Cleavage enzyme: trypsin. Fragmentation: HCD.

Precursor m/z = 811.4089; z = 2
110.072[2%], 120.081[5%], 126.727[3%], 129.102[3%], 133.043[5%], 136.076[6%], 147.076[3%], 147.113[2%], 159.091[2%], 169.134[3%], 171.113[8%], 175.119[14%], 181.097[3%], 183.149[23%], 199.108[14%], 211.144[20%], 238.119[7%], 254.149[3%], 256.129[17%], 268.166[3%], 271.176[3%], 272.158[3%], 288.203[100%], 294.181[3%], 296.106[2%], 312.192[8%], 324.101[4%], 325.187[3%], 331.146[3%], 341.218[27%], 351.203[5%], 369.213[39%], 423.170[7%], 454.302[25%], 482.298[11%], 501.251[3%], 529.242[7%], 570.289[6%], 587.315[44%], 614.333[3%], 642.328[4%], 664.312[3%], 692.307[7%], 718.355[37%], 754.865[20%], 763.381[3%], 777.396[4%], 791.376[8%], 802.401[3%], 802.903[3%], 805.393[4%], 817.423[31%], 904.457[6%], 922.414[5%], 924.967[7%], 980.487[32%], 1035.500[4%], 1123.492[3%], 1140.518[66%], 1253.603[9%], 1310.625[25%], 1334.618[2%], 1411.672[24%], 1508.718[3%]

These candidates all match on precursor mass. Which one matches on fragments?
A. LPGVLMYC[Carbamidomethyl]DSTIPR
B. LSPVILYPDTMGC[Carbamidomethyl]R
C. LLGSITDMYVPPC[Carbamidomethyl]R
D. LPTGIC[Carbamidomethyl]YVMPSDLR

D, LPTGIC[Carbamidomethyl]YVMPSDLR. b and y ion matches: 6 for A, 3 for B, 5 for C and 21 for D.

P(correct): 99%
Explained peaks: 133.043 = immonium C(cam), 136.076 = immonium Y, 171.113 = internal GI, 175.119 = y1, 181.097 = internal PT-H2O, 183.149 = a2, 199.108 = internal PT, 211.144 = b2, 238.119 = internal PTG-H2O, 254.149 = internal TGI-H2O, 256.129 = internal PTG, 271.176 = y2-NH3, 272.158 = internal TGI, 288.203 = y2, 294.181 = b3-H2O, 296.106 = internal C[Carbamidomethyl]Y-CO, 312.192 = b3, 324.101 = internal C[Carbamidomethyl]Y, 331.146 = internal GIC[Carbamidomethyl], 341.218 = a4, 351.203 = b4-H2O, 369.213 = b4, 423.170 = internal C[Carbamidomethyl]YV, 454.302 = a5, 482.298 = b5, 529.242 = internal PTGIC[Carbamidomethyl], 570.289 = y5-NH3, 587.315 = y5, 614.333 = a6, 642.328 = b6, 692.307 = internal PTGIC[Carbamidomethyl]Y, 718.355 = y6, 754.865 = y13++, 777.396 = a7, 802.401 = prec-H2O++, 802.903 = prec-H2O++ isotope, 805.393 = b7, 817.423 = y7, 904.457 = b8, 980.487 = y8, 1035.500 = b9, 1123.492 = y9-NH3, 1140.518 = y9, 1253.603 = y10, 1310.625 = y11, 1334.618 = b12, 1411.672 = y12, 1508.718 = y13